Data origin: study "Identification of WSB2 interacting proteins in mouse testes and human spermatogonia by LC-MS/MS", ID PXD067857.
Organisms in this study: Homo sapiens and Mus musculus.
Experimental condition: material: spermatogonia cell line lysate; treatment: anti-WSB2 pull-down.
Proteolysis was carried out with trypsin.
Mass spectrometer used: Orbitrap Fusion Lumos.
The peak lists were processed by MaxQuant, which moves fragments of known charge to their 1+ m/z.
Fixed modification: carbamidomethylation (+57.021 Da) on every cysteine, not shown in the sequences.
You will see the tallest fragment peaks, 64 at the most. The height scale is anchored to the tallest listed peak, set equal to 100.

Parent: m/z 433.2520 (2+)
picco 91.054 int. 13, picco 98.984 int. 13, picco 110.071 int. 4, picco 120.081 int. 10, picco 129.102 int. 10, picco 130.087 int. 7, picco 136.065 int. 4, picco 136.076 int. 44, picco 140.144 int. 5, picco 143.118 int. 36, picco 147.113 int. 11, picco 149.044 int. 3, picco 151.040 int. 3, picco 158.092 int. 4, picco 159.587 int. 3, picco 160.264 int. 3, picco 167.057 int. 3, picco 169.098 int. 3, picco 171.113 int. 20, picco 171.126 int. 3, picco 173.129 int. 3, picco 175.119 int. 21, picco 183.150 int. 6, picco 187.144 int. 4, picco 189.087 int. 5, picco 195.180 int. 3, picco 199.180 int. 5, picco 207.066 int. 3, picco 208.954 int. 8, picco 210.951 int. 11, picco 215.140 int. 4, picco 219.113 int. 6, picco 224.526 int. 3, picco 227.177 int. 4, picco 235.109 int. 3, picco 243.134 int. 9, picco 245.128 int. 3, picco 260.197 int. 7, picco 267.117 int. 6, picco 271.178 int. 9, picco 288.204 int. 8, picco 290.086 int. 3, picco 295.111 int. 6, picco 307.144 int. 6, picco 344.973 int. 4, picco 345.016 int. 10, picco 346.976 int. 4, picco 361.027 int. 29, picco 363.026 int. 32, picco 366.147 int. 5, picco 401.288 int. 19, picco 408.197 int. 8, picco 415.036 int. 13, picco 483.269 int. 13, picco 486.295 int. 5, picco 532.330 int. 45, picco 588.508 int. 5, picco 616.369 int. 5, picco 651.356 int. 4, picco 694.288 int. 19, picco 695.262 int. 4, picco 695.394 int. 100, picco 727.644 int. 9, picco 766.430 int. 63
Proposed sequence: VAYMILR, 99%
Modified residues: none | Error: +0.3 ppm | Matched intensity: 55% | Backbone bonds with an ion: 6 of 6 | Neutral mass: 864.489 Da
Labelled peaks:
175.119 → y1
288.204 → y2
401.288 → y3
532.330 → y4
695.394 → y5
766.430 → y6
171.113 → b2
158.092 → y1-NH3
271.178 → y2-NH3
143.118 → a2
199.180 → internal IL-CO
227.177 → internal IL
235.109 → internal AY
267.117 → internal YM-CO
295.111 → internal YM
366.147 → internal AYM
408.197 → internal YMI
136.076 → immonium Y